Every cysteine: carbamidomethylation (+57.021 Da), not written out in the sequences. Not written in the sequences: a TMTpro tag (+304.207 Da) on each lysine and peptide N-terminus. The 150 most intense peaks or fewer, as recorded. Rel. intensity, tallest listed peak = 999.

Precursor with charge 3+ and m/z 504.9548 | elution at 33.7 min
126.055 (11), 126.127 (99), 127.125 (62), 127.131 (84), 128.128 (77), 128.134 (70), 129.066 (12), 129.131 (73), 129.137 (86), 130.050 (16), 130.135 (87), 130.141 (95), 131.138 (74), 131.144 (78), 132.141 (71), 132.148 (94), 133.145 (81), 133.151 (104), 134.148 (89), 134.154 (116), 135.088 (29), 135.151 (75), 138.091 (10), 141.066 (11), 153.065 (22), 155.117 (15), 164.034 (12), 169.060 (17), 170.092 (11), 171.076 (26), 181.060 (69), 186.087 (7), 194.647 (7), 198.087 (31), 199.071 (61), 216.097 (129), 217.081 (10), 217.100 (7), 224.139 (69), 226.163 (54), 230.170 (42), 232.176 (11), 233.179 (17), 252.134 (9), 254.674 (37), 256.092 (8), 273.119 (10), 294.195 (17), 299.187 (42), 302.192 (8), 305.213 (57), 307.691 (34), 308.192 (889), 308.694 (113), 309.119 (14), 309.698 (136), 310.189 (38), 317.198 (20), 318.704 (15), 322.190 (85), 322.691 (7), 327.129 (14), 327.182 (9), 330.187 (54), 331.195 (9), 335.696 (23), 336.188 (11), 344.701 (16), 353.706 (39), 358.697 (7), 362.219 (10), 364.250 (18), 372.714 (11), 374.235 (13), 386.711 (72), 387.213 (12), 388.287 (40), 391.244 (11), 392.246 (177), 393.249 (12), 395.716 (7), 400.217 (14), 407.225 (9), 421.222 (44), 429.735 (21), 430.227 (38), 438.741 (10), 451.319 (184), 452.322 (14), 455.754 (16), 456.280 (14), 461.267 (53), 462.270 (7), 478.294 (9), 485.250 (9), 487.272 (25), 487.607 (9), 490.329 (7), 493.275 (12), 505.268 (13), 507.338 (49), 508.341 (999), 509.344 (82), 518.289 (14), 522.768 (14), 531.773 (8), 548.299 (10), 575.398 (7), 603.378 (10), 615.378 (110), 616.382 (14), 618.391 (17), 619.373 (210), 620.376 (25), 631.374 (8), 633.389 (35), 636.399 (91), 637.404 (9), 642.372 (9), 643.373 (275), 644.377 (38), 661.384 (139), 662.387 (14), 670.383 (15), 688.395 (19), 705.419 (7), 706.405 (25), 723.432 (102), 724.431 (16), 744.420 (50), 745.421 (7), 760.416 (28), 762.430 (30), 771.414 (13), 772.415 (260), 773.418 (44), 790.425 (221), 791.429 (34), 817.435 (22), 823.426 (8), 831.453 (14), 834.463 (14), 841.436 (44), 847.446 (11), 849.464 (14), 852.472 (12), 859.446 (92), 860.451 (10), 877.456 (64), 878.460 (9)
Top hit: EEVQSQGK
Est. probability: 90%
Modifications: only the fixed ones | Formula: C52[13C]14H111N13[15N]4O22 | Theoretical neutral mass: 1511.8441 Da | Precursor mass error: -1.0 ppm | Explained intensity: 55% | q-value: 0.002 | Source protein: DIS3-like exonuclease 1 (DIS3L, Q8TF46) | Residues: 353-360 | Species: Homo sapiens | Observed mass: 1511.843 Da
Matched peaks: reporter ion (126.127), reporter ion (127.125), reporter ion (127.131), reporter ion (128.128), reporter ion (128.134), reporter ion (129.131), reporter ion (129.137), reporter ion (130.135), reporter ion (130.141), reporter ion (131.138), reporter ion (131.144), reporter ion (132.141), reporter ion (132.148), reporter ion (133.145), reporter ion (133.151), reporter ion (134.148), reporter ion (134.154), reporter ion (135.151), int QG (186.087), int QS-H2O (198.087), int QS (216.097), int QS 13C (217.100), y1++ (226.163), y2++ (254.674), int SQG (273.119), tag ion (305.213), y3-NH3++ (310.189), y3++ (318.704), y4-NH3++ (353.706), y4++ (362.219), y1+ (451.319), y1+ 13C (452.322), y2-H2O+ (490.329), y2+ (508.341), y2+ 13C (509.344), y3-H2O+ (618.391), y3-NH3+ (619.373), y3-NH3+ 13C (620.376), y3+ (636.399), y3+ 13C (637.404), y4-H2O+ (705.419), y4-NH3+ (706.405), y4+ (723.432), y4+ 13C (724.431), a4+ (762.430), b4-H2O+ (772.415), b4-H2O+ 13C (773.418), b4+ (790.425), b4+ 13C (791.429), y5-NH3+ (834.463), a5+ (849.464), b5-H2O+ (859.446), b5-H2O+ 13C (860.451), b5+ (877.456), b5+ 13C (878.460)

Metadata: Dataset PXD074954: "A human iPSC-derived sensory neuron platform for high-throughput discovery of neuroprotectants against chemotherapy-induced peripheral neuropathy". The sample analysed here came from Homo sapiens. The proteins underwent trypsin digestion. MS instrument: Orbitrap Ascend | fragmentation: HCD.